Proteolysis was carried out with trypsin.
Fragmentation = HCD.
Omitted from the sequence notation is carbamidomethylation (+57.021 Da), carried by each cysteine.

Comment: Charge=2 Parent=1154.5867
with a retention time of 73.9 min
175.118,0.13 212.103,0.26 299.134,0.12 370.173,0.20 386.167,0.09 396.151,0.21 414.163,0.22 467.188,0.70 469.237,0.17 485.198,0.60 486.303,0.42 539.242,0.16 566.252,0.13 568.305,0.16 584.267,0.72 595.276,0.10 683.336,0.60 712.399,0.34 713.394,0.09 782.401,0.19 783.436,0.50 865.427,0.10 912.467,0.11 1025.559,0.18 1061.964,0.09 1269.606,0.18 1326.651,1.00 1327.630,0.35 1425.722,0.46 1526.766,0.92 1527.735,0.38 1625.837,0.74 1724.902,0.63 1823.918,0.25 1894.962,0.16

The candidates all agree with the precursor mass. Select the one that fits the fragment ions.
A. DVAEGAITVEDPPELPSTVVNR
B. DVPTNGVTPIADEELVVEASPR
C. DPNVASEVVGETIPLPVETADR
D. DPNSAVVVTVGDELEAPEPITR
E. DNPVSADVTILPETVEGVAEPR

Which one? D, DPNSAVVVTVGDELEAPEPITR. Matching b and y ions: 1 for A, 5 for B, 3 for C, 15 for D and 3 for E.

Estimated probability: 99%
Fragment ions: 175.118 = y1 | 212.103 = int. PN | 299.134 = a3 | 370.173 = int. PNSA | 386.167 = a4 | 396.151 = b4-18 | 414.163 = b4 | 467.188 = b5-18 | 469.237 = int. PNSAV | 485.198 = b5 | 486.303 = y4 | 566.252 = b6-18 | 568.305 = int. PNSAVV | 584.267 = b6 | 683.336 = b7 | 712.399 = y6 | 782.401 = b8 | 783.436 = y7 | 1025.559 = y9 | 1326.651 = y12 | 1425.722 = y13 | 1526.766 = y14 | 1625.837 = y15 | 1724.902 = y16